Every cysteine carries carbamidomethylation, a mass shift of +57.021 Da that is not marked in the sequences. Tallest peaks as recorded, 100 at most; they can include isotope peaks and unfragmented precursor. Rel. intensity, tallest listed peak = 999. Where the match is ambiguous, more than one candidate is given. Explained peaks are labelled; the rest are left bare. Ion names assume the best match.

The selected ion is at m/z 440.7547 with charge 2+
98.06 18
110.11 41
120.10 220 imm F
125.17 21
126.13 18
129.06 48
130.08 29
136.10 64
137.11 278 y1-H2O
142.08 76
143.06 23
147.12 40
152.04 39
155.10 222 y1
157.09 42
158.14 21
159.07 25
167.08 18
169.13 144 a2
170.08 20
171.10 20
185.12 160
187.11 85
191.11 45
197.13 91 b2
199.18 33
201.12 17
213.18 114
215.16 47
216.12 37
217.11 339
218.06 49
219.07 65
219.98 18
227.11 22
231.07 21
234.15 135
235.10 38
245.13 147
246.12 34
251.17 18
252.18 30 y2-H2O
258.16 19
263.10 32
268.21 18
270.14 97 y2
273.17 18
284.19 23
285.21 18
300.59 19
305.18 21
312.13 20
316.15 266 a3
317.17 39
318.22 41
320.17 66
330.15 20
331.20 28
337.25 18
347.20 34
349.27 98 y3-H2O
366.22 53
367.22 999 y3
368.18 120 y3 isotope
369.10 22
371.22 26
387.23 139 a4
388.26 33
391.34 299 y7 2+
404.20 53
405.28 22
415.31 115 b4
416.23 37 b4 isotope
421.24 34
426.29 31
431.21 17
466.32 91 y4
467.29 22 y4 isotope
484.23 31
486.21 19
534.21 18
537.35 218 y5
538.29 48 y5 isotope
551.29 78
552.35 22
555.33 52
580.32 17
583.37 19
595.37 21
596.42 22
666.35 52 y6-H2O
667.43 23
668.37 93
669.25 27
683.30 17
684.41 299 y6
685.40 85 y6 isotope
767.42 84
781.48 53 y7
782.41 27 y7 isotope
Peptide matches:
1) VPFAVPDK[Label:13C(6)15N(2)]	confident, 99%
Modified residues: a heavy SILAC label on K8; Error: +0.3 ppm; Bonds covered: 7 of 7; Observed mass: 879.495 Da; Order not shown by the fragments: none

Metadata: Organism: Homo sapiens. The instrument was Orbitrap Fusion. The fragment scans are low resolution (about ±0.5 m/z).